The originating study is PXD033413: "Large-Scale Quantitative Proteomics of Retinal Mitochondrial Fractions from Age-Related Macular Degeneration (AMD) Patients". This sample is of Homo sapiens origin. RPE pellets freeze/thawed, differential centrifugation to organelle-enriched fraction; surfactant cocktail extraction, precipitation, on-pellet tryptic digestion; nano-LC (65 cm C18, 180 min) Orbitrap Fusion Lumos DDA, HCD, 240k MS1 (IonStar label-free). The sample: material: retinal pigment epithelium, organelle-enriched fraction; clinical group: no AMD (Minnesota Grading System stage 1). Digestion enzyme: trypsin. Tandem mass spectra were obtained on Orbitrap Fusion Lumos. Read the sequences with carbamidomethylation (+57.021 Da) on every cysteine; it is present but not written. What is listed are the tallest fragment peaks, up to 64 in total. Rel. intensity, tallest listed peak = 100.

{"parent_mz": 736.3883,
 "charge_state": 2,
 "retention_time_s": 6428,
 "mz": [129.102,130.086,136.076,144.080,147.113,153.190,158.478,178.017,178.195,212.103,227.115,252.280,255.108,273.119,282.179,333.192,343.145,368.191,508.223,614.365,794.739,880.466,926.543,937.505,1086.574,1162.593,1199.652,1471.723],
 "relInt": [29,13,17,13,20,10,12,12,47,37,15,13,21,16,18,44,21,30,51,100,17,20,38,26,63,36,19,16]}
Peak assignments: 147.113 -> y1 +K, 333.192 -> y2 +W, 614.365 -> y5 +PAL, 926.543 -> y8 +AQL, 1086.574 -> y9 +C, 1199.652 -> y10 +L, 273.119 -> b4, 129.102 -> y1-H2O, 130.086 -> y1-NH3, 255.108 -> b4-H2O, 368.191 -> b5-H2O, 282.179 -> internal-LPA
Possible sequences: {"GGGTLCAQLPALWK": "90%"}
PTMs: only the fixed ones
Matched intensity: 53%
Backbone bonds with an ion: 6 of 13
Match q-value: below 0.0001
Protein match: Deoxyribonuclease-2-alpha (DNASE2, O00115)
Residues: 322-335
Observed mass: 1470.762 Da
Order taken from the database: G1-T4, A7-L9, P10-L12